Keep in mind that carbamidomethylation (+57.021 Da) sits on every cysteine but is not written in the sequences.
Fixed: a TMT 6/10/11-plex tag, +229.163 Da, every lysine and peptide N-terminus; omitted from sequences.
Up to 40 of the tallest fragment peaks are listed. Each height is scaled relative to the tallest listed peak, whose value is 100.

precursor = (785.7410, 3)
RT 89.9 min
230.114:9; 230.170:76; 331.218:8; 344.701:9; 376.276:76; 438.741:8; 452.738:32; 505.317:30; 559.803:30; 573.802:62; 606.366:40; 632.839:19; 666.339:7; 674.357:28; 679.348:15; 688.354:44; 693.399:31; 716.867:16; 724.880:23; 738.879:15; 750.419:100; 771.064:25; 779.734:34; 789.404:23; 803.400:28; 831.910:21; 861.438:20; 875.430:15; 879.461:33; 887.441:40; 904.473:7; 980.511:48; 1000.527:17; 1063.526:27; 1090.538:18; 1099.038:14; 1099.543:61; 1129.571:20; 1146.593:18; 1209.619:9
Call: TSNRSEIETQTEGSTEK
Confidence: almost certain, 99%
Mods: only the fixed ones
Elemental formula: C90[13C]8H165N25[15N]2O39
Calculated mass: 2354.1967 Da
Bond coverage: 11 of 16
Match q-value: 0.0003
Source protein: Optineurin (OPTN, Q96CV9)
Protein positions: 268-284
Residues whose order the peaks leave open: S2-R4, S5-E6, I7-E8, T9-Q10
Matched peaks:
- 230.11: internal-TQ
- 230.17: whole tag
- 331.22: b1
- 344.70: b4^2
- 376.28: y1
- 452.74: b6^2
- 505.32: y2
- 573.80: b8^2
- 606.37: y3
- 679.35: b10-H2O^2
- 688.35: b10^2
- 693.40: y4
- 738.88: b11^2
- 750.42: y5
- 779.73: precursor-H2O^3
- 803.40: b12^2
- 831.91: b13^2
- 875.43: b14^2
- 879.46: y6
- 887.44: b6-NH3
- 904.47: b6
- 980.51: y7
- 1000.53: b7-NH3
- 1129.57: b8-NH3
- 1146.59: b8
- 1209.62: y9

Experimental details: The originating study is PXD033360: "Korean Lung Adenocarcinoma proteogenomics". Species of origin: Homo sapiens. Recorded for this sample: material: lung tissue; clinical group: never-smoker lung adenocarcinoma without EGFR or ALK alteration; extract: tryptic peptides, high-pH reversed-phase fraction, global proteome; fraction: 12. Proteolysis: trypsin. The measurements used Q Exactive as the mass spectrometer and HCD for fragmentation.